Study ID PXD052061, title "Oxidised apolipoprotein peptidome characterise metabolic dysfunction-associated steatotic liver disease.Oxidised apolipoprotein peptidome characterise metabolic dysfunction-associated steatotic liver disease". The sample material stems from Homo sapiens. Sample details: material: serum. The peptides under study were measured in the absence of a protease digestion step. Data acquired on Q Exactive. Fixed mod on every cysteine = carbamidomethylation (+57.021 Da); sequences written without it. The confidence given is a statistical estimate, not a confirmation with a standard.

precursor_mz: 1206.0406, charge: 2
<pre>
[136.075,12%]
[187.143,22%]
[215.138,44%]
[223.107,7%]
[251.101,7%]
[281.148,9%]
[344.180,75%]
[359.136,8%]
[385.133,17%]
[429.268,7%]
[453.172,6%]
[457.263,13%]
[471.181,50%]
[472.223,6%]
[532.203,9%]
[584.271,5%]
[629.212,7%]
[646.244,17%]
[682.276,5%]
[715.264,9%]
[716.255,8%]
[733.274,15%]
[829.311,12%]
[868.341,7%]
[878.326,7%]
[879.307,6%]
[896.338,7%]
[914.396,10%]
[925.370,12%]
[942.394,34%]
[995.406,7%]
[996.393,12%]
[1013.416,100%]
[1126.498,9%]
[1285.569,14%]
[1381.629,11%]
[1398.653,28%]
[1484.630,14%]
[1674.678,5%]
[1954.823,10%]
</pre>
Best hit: TLEIPGNSDPNM(ox)IPDGDFNSYV, probability 0.90
Modifications: oxidation on M12; Chemical formula: C104H155N25O39S; Theoretical neutral mass: 2410.0635 Da; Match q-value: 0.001; Neutral mass: 2410.067 Da
Peak assignments: 136.075 = Imm-Y | 187.143 = a2 | 215.138 = b2 | 223.107 = internal SY-CO | 251.101 = internal SY | 281.148 = y2 | 344.180 = b3 | 359.136 = internal PNM(ox) | 385.133 = internal PDGD | 429.268 = a4 | 457.263 = b4 | 471.181 = internal PGNSD | 472.223 = internal PNM(ox)I | 532.203 = internal PDGDF | 646.244 = internal PDGDFN | 995.406 = y9-H2O | 996.393 = y9-NH3 | 1013.416 = y9 | 1126.498 = y10 | 1285.569 = b12 | 1381.629 = b13-NH3 | 1398.653 = b13 | 1484.630 = y13